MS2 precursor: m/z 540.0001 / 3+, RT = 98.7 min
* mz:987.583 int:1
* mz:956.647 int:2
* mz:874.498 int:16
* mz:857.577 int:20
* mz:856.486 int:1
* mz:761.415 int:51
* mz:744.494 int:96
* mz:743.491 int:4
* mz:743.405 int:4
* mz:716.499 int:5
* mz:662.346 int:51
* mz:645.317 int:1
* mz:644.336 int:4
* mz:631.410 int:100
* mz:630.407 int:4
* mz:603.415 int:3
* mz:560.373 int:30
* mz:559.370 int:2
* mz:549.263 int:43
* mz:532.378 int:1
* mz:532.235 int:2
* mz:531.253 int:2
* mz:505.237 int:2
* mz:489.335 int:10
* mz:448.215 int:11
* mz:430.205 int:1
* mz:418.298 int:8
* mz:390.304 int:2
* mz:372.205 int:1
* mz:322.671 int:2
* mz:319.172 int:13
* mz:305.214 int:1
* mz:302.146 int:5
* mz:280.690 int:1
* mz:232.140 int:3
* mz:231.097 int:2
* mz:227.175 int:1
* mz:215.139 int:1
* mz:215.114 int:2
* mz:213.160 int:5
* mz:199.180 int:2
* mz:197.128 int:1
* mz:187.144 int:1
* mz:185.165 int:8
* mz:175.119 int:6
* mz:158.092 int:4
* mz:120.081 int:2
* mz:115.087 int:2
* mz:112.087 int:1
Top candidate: [+304.2071]-LAAALIVLTESGR, 0.99
Mods: a TMTpro tag on the N-terminus
Molecular formula: C66[13C]7H129N17[15N]2O21
Theoretical neutral mass: 1616.9786 Da
Intensity explained: 97%
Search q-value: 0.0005
Precursor neutral mass: 1616.978 Da
Peak identities: 631.410 b(4) | 744.494 b(5) | 662.346 y(6) | 761.415 y(7) | 549.263 y(5) | 560.373 b(3) | 857.577 b(6) | 874.498 y(8) | 319.172 y(3) | 448.215 y(4) | 489.335 b(2) | 418.298 b(1) | 185.165 internal IV-CO | 175.119 y(1) | 716.499 a(5) | 213.160 internal IV | 302.146 y(3)-NH3 | 158.092 y(1)-NH3 | 644.336 y(6)-H2O | 743.405 y(7)-H2O | 603.415 a(4) | 232.140 y(2) | 956.647 b(7) | 215.114 y(2)-NH3 | 532.235 y(5)-NH3 | 231.097 internal TE | 390.304 a(1) | 531.253 y(5)-H2O | 199.180 internal LI-CO | 322.671 y(6)-H2O++ | 197.128 internal LT-H2O | 987.583 y(9) | 430.205 y(4)-H2O | 305.214 intact tag | 856.486 y(8)-H2O | 645.317 y(6)-NH3 | 112.087 Imm-R-NH3 | 215.139 internal LT | 532.378 a(3) | 187.144 internal LT-CO | 372.205 y(7)-H2O++ | 227.175 internal LI

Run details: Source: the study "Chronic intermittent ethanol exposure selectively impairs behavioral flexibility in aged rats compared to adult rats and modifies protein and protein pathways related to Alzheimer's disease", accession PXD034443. The specimen is from Rattus norvegicus. Sample details: material: hippocampus; time: young adult (8 weeks old at start); tmt mix: ethanol gavage and water gavage rats; fraction: 24. enzyme=trypsin. Which instrument? Q Exactive HF.